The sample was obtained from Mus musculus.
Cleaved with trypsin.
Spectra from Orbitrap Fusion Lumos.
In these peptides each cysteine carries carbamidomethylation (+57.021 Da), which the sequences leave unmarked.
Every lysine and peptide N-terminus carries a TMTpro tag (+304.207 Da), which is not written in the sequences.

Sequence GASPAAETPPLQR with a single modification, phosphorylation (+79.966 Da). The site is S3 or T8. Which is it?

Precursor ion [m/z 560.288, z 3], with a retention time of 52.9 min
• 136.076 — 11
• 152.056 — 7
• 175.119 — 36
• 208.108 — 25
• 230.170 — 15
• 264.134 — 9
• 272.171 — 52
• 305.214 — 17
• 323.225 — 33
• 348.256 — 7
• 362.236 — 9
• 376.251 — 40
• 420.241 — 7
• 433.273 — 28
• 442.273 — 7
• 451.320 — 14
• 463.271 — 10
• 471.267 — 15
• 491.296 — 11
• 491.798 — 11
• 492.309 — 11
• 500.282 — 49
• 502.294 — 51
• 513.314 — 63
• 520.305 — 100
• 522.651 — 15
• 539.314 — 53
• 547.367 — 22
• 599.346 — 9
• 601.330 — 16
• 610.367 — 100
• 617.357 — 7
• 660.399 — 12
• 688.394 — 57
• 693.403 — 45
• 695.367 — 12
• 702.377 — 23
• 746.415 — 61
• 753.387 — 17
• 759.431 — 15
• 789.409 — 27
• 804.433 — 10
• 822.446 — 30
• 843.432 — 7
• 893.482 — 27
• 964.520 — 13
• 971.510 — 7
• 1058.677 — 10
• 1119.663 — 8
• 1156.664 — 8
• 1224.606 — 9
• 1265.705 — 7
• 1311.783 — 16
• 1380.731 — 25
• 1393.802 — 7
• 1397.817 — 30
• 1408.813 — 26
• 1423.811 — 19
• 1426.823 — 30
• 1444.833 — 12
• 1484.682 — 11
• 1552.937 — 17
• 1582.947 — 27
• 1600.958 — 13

Answer: T8 (GASPAAET(ph)PPLQR). When tested against b3 at 520.305, b5 at 688.394 and b6 at 759.431, the placement at T8 holds and the placement at S3 does not.

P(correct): 99%
Peak identities: {"y1": 175.119, "y4": 513.314, "y5": 610.367, "b1": 362.236, "b2": 433.273, "b3": 520.305, "b4": 617.357, "b5": 688.394, "b6": 759.431, "y6-H3PO4": 693.403, "y7-H3PO4": 822.446, "y8-H3PO4": 893.482, "y9-H3PO4": 964.520, "b3-H2O": 502.294, "b4-H2O": 599.346, "b8-H3PO4": 971.510, "a3": 492.309, "a5": 660.399, "tag ion": 305.214}